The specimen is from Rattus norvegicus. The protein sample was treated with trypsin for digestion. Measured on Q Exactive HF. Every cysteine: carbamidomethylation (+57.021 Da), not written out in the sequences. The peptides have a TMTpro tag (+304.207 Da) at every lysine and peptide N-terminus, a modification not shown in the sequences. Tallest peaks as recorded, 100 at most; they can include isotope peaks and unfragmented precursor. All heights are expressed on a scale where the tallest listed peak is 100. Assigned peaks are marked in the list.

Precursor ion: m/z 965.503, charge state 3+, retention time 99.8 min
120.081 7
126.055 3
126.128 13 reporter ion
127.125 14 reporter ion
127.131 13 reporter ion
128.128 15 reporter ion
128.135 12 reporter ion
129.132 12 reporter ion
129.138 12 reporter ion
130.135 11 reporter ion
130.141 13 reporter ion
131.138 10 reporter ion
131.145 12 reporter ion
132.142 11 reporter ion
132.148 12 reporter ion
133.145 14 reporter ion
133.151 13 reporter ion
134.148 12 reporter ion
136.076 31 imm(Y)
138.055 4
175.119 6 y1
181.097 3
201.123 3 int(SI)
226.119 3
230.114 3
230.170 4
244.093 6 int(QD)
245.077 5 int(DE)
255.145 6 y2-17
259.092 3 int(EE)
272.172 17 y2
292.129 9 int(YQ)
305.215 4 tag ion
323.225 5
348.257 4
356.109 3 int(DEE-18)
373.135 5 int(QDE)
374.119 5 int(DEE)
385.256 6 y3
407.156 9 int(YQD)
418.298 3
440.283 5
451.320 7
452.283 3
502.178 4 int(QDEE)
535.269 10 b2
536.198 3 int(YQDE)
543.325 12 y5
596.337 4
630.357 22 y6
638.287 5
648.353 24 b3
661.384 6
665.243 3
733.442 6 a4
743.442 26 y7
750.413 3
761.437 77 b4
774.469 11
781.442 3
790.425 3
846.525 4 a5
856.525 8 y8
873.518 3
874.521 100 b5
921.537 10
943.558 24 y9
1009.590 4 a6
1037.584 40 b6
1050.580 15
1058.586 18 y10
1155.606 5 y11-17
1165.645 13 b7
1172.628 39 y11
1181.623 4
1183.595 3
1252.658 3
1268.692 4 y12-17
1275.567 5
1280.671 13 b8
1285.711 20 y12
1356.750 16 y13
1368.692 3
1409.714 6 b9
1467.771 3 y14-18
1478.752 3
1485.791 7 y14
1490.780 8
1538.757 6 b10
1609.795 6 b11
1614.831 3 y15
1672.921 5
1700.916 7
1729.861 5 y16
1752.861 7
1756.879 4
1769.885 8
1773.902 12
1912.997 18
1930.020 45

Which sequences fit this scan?
1. DDLLLYQDEEALNDSIISGTLPR 99%

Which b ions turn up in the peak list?
b2, b3, b4, b5, b6, b7, b8, b9, b10 and b11.

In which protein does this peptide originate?
Phosphatase and actin regulator 3 (Phactr3, Q6RFY2), residues 332 to 354.